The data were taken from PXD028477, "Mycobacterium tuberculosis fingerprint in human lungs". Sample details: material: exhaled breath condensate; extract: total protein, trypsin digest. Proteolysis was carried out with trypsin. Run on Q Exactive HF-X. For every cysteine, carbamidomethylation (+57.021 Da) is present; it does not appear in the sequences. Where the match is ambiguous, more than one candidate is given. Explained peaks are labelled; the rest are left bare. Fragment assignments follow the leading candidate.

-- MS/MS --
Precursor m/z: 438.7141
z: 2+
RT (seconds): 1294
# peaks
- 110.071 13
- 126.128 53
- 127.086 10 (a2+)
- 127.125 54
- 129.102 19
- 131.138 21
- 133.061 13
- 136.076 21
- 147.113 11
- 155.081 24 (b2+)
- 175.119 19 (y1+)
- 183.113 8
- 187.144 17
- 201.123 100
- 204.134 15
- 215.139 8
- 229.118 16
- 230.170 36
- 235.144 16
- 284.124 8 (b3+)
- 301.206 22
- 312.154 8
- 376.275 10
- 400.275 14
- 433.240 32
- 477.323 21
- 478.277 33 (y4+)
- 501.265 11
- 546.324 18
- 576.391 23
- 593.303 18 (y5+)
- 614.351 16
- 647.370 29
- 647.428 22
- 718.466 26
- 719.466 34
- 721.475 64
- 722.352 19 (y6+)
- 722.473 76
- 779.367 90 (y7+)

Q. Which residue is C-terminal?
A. R (arginine).

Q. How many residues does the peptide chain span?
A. It has 8 residues.

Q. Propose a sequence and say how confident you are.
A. PGEDGVFR
Assignment confidence: 0.99
Close rivals: none

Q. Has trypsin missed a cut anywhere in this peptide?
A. Missed sites: 0.